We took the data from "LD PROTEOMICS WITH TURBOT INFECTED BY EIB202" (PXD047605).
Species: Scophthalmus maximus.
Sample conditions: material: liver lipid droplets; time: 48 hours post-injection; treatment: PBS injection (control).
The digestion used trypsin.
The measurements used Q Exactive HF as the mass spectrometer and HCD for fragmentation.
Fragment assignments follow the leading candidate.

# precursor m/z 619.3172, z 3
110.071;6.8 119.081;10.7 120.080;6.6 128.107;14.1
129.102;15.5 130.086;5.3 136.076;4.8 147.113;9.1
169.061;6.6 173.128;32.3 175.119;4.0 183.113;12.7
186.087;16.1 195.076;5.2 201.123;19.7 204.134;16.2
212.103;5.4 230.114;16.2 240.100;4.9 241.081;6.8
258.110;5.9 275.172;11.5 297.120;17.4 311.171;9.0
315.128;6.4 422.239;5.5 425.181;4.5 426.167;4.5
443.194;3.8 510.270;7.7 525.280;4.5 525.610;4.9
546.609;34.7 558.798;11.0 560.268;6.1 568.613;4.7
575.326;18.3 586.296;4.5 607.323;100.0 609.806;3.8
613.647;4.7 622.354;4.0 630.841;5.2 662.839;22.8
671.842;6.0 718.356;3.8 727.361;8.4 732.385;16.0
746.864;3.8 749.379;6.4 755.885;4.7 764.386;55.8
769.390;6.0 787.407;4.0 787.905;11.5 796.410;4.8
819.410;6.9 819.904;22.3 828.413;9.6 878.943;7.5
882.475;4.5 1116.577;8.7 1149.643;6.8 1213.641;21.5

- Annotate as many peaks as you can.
  607.323 = y11++, 764.386 = y14++, 173.128 = a2, 662.839 = y12-H2O++, 819.904 = y15-NH3++, 1213.641 = y11, 201.123 = b2, 575.326 = y11-CH4SO++, 297.120 = internal GQE-H2O, 204.134 = y2, 230.114 = internal TQ, 186.087 = internal QG, 732.385 = y14-CH4SO++, 129.102 = y1-H2O, 183.113 = b2-H2O, 275.172 = y3, 558.798 = y10++, 828.413 = y15++, 147.113 = y1, 311.171 = b3-H2O, 1116.577 = y10, 727.361 = y13-NH3++, 510.270 = y9++, 878.943 = y16++, 110.071 = immonium H, 1149.643 = y11-CH4SO, 120.080 = immonium F, 315.128 = internal GQE, 671.842 = y12++, 769.390 = y7, 258.110 = internal QE, 422.239 = y4, 212.103 = internal TQ-H2O, 130.086 = y1-NH3, 240.100 = internal QE-H2O, 796.410 = y15-CH4SO++, 613.647 = parent-NH3+++, 882.475 = y8, 586.296 = y16+++, 622.354 = y6

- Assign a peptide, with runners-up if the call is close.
  VTQGQEPPHLM(ox)SLFAGK - very strong, 99%